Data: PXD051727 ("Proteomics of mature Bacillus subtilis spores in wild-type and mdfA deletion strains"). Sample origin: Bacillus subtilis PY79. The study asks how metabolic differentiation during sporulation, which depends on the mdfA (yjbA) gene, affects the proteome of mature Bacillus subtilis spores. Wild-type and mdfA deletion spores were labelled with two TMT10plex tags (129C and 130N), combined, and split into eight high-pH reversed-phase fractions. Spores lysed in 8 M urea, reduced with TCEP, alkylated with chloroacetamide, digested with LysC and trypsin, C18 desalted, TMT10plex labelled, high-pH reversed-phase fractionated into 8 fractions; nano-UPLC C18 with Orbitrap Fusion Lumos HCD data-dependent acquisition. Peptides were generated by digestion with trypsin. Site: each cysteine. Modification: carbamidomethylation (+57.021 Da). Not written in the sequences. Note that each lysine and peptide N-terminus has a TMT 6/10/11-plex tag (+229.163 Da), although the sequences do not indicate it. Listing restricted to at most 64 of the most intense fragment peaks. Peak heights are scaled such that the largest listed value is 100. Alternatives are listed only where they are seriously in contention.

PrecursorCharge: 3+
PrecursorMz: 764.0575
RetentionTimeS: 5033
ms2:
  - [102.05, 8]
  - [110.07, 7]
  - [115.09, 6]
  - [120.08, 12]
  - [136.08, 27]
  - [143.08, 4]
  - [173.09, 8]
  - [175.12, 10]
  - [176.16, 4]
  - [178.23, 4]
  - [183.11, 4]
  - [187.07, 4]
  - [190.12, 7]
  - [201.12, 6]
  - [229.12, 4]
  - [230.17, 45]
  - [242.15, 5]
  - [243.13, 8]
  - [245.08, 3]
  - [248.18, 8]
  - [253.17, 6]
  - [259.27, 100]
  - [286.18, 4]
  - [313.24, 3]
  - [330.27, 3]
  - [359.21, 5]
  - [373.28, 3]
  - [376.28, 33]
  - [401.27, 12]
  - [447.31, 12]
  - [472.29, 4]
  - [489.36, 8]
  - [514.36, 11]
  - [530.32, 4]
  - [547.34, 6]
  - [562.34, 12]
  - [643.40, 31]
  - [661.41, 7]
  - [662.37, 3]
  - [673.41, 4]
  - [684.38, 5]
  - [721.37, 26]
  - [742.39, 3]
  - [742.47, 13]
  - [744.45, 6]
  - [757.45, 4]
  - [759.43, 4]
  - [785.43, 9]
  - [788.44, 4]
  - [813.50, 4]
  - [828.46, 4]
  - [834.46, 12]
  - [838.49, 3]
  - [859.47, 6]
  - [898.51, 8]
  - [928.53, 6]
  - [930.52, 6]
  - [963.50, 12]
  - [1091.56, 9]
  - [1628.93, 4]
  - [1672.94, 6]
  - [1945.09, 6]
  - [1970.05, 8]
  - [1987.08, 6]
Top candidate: SAFGELEQYEVM(+15.99)VDAK
Posterior probability: 0.99
Alternatives: nothing close
Modified residues: oxidation on M12; Formula: C96[13C]8H162N20[15N]2O33S; Monoisotopic mass: 2289.1604 Da; Precursor error: -4.3 ppm; Explained intensity: 40%; Backbone bonds with an ion: 8 of 15; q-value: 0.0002; Protein: Uncharacterized protein YtzB (ytzB, O32065); Protein positions: 77-92; Measured neutral mass: 2289.151 Da; Residues whose order the peaks leave open: S1-E5, Y9-M12
Peak annotations: 102.05 = immonium E, 120.08 = immonium F, 136.08 = immonium Y, 230.17 = intact tag, 376.28 = y1, 447.31 = y2, 562.34 = y3, 643.40 = y4-H2O, 661.41 = y4, 721.37 = b5, 744.45 = y5-CH4SO, 834.46 = b6, 963.50 = b7, 1091.56 = b8